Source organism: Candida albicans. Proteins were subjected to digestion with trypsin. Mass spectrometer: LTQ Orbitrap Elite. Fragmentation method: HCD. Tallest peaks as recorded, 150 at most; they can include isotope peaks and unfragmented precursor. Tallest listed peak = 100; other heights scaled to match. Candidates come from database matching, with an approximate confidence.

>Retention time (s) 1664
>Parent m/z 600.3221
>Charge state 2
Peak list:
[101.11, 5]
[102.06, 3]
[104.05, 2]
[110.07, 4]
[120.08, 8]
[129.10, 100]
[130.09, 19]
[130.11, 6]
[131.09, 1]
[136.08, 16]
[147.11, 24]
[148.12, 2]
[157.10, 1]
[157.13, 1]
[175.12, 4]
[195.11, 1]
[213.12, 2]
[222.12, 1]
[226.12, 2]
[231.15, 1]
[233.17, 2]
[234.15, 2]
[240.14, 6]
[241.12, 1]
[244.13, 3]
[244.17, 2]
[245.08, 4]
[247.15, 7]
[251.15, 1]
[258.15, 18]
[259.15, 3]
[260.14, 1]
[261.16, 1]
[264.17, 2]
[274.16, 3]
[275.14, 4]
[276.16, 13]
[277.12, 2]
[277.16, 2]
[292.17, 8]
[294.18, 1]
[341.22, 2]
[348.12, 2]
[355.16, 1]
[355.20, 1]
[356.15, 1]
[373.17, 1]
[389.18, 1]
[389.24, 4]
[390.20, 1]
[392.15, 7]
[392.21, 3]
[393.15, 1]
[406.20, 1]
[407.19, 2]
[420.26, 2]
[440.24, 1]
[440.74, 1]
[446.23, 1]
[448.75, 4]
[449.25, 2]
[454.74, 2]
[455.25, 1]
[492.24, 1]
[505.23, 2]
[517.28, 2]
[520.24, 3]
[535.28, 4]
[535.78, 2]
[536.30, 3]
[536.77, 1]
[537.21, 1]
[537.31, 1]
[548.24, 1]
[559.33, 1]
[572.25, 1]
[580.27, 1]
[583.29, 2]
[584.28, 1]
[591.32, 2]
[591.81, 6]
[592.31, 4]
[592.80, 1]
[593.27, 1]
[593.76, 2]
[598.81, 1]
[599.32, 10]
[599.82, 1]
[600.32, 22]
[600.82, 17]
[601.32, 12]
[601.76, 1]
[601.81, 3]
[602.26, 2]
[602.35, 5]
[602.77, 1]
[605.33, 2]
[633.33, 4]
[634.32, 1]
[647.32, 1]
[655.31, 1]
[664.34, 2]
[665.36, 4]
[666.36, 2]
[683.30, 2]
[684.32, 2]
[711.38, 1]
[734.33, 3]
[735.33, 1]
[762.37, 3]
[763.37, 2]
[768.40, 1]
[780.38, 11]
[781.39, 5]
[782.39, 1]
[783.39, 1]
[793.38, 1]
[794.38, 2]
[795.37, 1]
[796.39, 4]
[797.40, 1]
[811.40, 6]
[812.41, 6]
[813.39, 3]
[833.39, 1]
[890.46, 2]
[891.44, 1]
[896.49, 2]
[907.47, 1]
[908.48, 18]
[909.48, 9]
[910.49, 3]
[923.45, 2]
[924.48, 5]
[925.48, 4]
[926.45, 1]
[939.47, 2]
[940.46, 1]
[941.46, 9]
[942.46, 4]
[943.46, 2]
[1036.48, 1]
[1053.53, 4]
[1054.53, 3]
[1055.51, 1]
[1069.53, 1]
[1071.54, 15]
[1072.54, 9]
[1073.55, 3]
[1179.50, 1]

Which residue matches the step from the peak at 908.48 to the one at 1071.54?
The distance between the peaks is 163.06, which fits the residue mass of tyrosine (Y), 163.06.

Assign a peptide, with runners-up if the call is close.
KYKDEFIEK
Confidence in the match: confident

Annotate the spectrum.
| m/z | ion |
|---|---|
| 129.10 | y1-H2O |
| 147.11 | y1 |
| 600.32 | prec^2+ |
| 130.09 | y1-NH3 |
| 258.15 | y2-H2O |
| 908.48 | y7 |
| 600.82 | prec^2+ isotope |
| 136.08 | Imm-Y |
| 1071.54 | y8 |
| 276.16 | y2 |
| 601.32 | prec^2+ 2nd isotope |
| 780.38 | y6 |
| 909.48 | y7 isotope |
| 1072.54 | y8 isotope |
| 292.17 | b2 |
| 120.08 | Imm-F |
| 392.15 | internal DEF |
| 812.41 | b6 isotope |
| 130.11 | y1-H2O isotope |
| 591.81 | prec-NH3^2+ |
| 811.40 | b6 |
| 924.48 | b7 |
| 781.39 | y6 isotope |
| 101.11 | a1 |
| 245.08 | internal DE |
| 1053.53 | b8 |
| 665.36 | y5 |
| 535.28 | b4 |
| 592.31 | prec-NH3^2+ isotope |
| 389.24 | y3 |
| 275.14 | b2-NH3 |
| 1073.55 | y8 2nd isotope |
| 536.30 | y4 |
| 102.06 | Imm-E |
| 1054.53 | b8 isotope |
| 520.24 | internal KDEF |
| 762.37 | y6-H2O |
| 274.16 | b2-H2O |
| 910.49 | y7 2nd isotope |
| 259.15 | y2-H2O isotope |
| 244.13 | internal KD |
| 505.23 | internal DEFI |
| 794.38 | b6-NH3 |
| 233.17 | internal FI-CO |
| 591.32 | prec-H2O^2+ |
| 277.12 | internal EF |
| 666.36 | y5 isotope |
| 664.34 | b5 |
| 896.49 | a7 |
| 517.28 | b4-H2O |
| 890.46 | y7-H2O |
| 763.37 | y6-H2O isotope |
| 264.17 | a2 |
| 148.12 | y1 isotope |
| 454.74 | y7^2+ |
| 420.26 | b3 |
| 277.16 | y2 isotope |
| 407.19 | internal YKD |
| 260.14 | y4-NH3^2+ |
| 782.39 | y6 2nd isotope |
| 390.20 | internal EFI |
| 393.15 | internal DEF isotope |
| 907.47 | b7-NH3 |
| 783.39 | y6 3rd isotope |
| 355.16 | internal KDE-H2O |
| 131.09 | y1-NH3 isotope |
| 373.17 | internal KDE |
| 261.16 | internal FI |
| 446.23 | y7-NH3^2+ |
| 406.20 | b6^2+ |
| 793.38 | b6-H2O |
| 537.31 | y4 isotope |
| 455.25 | y7^2+ isotope |
| 891.44 | y7-NH3 |

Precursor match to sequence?
A theoretical m/z of 600.3190 puts the error at +5.2 ppm.

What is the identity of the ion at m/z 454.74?
The peak at m/z 454.74 is y7^2+: the last 7 residues (KDEFIEK), charge 2+.